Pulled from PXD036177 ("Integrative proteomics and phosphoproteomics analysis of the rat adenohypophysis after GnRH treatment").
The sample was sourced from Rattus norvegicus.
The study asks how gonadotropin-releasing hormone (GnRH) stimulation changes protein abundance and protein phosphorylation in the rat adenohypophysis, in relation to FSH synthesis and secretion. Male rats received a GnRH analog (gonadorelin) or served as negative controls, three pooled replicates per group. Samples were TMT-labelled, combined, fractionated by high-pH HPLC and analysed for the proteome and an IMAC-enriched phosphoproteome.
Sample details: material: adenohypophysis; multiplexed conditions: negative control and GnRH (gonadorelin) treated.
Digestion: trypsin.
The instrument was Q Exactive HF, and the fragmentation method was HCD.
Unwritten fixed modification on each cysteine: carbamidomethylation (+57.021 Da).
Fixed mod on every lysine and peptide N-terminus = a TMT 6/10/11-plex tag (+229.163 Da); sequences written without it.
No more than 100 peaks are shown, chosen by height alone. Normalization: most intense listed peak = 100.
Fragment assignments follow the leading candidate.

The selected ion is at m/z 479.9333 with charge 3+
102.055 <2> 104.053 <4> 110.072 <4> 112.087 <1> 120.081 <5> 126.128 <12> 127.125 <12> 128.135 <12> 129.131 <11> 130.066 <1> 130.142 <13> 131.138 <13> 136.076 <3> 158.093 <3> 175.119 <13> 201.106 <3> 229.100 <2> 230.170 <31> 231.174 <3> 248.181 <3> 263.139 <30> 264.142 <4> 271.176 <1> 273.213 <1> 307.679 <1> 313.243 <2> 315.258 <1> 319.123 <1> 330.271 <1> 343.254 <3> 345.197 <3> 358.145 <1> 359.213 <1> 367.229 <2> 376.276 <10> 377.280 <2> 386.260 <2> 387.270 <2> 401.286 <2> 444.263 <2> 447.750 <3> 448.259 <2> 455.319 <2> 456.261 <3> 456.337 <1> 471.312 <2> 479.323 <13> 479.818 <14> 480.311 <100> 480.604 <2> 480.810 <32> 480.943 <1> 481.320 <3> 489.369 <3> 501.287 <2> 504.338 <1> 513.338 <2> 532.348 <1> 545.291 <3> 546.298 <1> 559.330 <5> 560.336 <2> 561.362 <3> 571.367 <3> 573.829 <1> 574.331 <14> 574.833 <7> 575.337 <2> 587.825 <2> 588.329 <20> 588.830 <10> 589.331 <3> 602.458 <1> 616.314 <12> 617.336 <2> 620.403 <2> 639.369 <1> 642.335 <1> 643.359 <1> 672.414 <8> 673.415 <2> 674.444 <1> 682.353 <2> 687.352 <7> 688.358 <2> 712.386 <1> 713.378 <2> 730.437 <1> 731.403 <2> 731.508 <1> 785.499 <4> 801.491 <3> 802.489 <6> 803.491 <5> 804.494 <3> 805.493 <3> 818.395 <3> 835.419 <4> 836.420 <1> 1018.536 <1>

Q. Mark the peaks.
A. y2 +PF at 263.139; y3 +K at 620.403; b1 +D at 345.197; b2 +V at 444.263; b3 +G at 501.287; b4 +D at 616.314; b5 +A at 687.352; b6 +M at 818.395; b7(2+) +K at 588.329; M immonium at 104.053; F immonium at 120.081; tag ion at 230.170; reporter at 126.128; reporter at 127.125; reporter at 128.135; reporter at 129.131; reporter at 130.142; reporter at 131.138; tag ion isotope at 231.174; y2 isotope at 264.142; b7(2+) isotope at 588.830; b7(2+) 2nd isotope at 589.331; b5 isotope at 688.358

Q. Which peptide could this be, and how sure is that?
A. DVGDAMKPF (prob. 0.99)

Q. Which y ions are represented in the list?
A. y2 and y3.

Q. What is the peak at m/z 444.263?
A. Identity of m/z 444.263: b2 - the first 2 residues (DV), charge 1+.

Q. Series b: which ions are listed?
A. b1, b2, b3, b4, b5, b6 and b7.

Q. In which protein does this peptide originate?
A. Cysteine--tRNA ligase, cytoplasmic (Cars1, A6HYC6), residues 211 to 219 (other genes whose proteins hold it: 2).